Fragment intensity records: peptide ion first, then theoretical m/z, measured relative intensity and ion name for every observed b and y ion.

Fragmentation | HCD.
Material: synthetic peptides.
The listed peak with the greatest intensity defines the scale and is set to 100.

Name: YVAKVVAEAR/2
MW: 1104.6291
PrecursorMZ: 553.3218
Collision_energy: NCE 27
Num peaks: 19
175.119 7 y1
246.156 49 y2
263.139 49 b2
334.176 17 b3
375.199 4 y3
386.737 23 y7^2+
422.256 94 y8^2+
430.747 1 b8^2+
446.236 22 y4
462.271 14 b4
471.790 24 y9^2+
545.304 84 y5
561.340 32 b5
644.373 100 y6
660.408 9 b6
731.445 3 b7
772.468 31 y7
843.505 91 y8
860.488 19 b8

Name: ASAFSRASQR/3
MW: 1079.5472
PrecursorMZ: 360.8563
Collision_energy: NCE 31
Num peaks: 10
159.076 16 b2
175.119 32 y1
303.178 2 y2
352.694 17 y6^2+
390.210 4 y3
426.228 47 y7^2+
461.247 11 y4
461.746 93 y8^2+
505.262 100 y9^2+
620.315 2 b6

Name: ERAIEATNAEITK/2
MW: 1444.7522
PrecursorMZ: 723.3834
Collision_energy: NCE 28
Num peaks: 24
147.113 30 y1
248.160 79 y2
286.151 7 b2
361.245 30 y3
443.225 8 b8^2+
478.743 26 b9^2+
490.287 8 y4
543.265 23 b10^2+
561.324 2 y5
599.315 13 b5
599.807 5 b11^2+
650.331 22 b12^2+
658.862 44 y12^2+
670.352 5 b6
771.400 10 b7
847.452 9 y8
885.442 12 b8
956.480 21 b9
976.495 6 y9
1085.522 100 b10
1089.579 2 y10
1160.616 3 y11
1198.606 56 b11
1299.654 24 b12

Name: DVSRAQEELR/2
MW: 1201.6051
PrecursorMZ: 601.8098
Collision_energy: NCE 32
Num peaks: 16
175.119 32 y1
215.103 10 b2
288.203 74 y2
302.135 2 b3
417.246 12 y3
458.236 7 b4
494.762 6 y8^2+
529.273 4 b5
544.296 100 y9^2+
546.288 6 y4
657.331 7 b6
674.347 9 y5
745.384 24 y6
786.374 19 b7
915.417 74 b8
1028.501 15 b9

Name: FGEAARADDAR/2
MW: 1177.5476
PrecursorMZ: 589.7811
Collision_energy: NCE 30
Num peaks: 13
175.119 8 y1
205.097 2 b2
246.156 100 y2
334.140 3 b3
361.183 9 y3
405.177 1 b4
423.215 6 y8^2+
476.210 1 y4
547.247 3 y5
632.315 2 b6
818.379 9 b8
933.406 67 b9
1004.443 3 b10

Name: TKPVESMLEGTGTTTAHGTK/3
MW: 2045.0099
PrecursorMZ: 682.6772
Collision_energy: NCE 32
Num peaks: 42
147.113 12 y1
230.150 96 b2
248.160 8 y2
305.182 43 y3
307.666 2 y6^2+
358.190 8 y7^2+
387.197 2 b7^2+
408.714 7 y8^2+
426.271 2 b4
437.225 18 y9^2+
442.241 52 y4
443.739 2 b8^2+
487.749 11 y10^2+
508.260 3 b9^2+
513.278 30 y5
516.259 21 y11^2+
555.314 5 b5
580.781 6 y12^2+
614.326 44 y6
637.323 8 y13^2+
642.346 10 b6
702.843 4 y14^2+
715.373 57 y7
746.359 8 y15^2+
773.386 31 b7
810.880 19 y16^2+
816.421 31 y8
860.415 9 y17^2+
873.442 98 y9
886.470 17 b8
899.936 38 b18^2+
908.941 100 y18^2+
974.490 29 y10
1015.513 10 b9
1031.512 100 y11
1072.534 10 b10
1160.554 62 y12
1173.582 2 b11
1273.638 36 y13
1404.679 8 y14
1491.711 15 y15
1620.753 10 y16

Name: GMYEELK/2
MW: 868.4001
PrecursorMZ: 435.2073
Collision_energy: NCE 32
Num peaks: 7
147.113 22 y1
189.069 12 b2
260.197 41 y2
341.176 5 y5^2+
389.239 19 y3
518.282 34 y4
681.345 100 y5